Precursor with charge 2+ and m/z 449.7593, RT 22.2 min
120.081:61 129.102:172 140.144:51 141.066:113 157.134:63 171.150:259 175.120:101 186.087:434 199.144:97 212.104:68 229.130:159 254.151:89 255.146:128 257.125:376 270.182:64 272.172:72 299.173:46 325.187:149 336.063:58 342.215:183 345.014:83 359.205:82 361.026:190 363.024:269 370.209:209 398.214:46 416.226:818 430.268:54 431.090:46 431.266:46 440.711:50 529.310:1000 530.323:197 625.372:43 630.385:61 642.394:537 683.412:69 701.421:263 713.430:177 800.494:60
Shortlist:
  GGAALIGSPR (prob. 99%)
Calculated mass: 897.5032 Da
Precursor mass error: +0.9 ppm
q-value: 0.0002
Precursor neutral mass: 897.504 Da
Annotated peaks: 175.120 y1, 272.172 y2, 359.205 y3, 416.226 y4, 529.310 y5, 642.394 y6, 713.430 y7, 186.087 b3, 257.125 b4, 370.209 b5, 255.146 y2-NH3, 398.214 y4-H2O, 625.372 y6-NH3, 229.130 a4, 342.215 a5

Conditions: Enzyme used for proteolysis: trypsin. Fragmentation by HCD; spectra measured on LTQ Orbitrap Elite.